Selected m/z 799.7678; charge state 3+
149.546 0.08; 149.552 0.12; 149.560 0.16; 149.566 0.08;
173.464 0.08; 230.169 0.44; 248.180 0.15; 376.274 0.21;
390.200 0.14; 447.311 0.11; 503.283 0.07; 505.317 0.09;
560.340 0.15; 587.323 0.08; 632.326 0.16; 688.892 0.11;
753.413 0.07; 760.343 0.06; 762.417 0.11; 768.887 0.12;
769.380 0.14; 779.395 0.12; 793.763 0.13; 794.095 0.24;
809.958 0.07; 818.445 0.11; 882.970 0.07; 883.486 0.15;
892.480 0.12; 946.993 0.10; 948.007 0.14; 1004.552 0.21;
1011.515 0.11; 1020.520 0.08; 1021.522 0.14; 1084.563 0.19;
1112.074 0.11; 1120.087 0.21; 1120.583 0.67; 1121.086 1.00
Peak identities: 230.169 tag ion; 376.274 y1; 390.200 b1; 503.283 b2; 505.317 y2; 560.340 y5++; 632.326 b3; 688.892 y7++; 753.413 y8++; 762.417 y4; 779.395 b4; 793.763 precursor-H2O+++; 794.095 precursor-NH3+++; 809.958 y9++; 818.445 b9++; 883.486 y10++; 892.480 b5; 946.993 b11++; 948.007 y11++; 1004.552 y12++; 1011.515 b12++; 1021.522 b6
Peptide call: [TMT6plex]-C[Carbamidomethyl]LEFIEQEK[TMT6plex]QEEK[TMT6plex] (0.99)
Modifications: a TMT 6/10/11-plex tag on the N-terminus, carbamidomethylation on C1, a TMT 6/10/11-plex tag on K9 and a TMT 6/10/11-plex tag on K13; Calculated mass: 2396.2866 Da; Error: -2.1 ppm; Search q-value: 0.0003; Source protein: Putative SCP160 protein (CTHT_0044100, G0S906); Precursor neutral mass: 2396.282 Da

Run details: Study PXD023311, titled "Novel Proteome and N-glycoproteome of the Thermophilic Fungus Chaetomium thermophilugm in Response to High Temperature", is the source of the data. The sample was obtained from Thermochaetoides thermophila. Sample conditions: strain: CGMCC 3.17990; material: mycelium; medium: CCM medium; time: 3 days growth; temperature: 30, 50 and 55 °C mixed in one TMT set; fraction: 7. The digest was prepared with trypsin. Recorded with HCD fragmentation (instrument: Q Exactive Plus).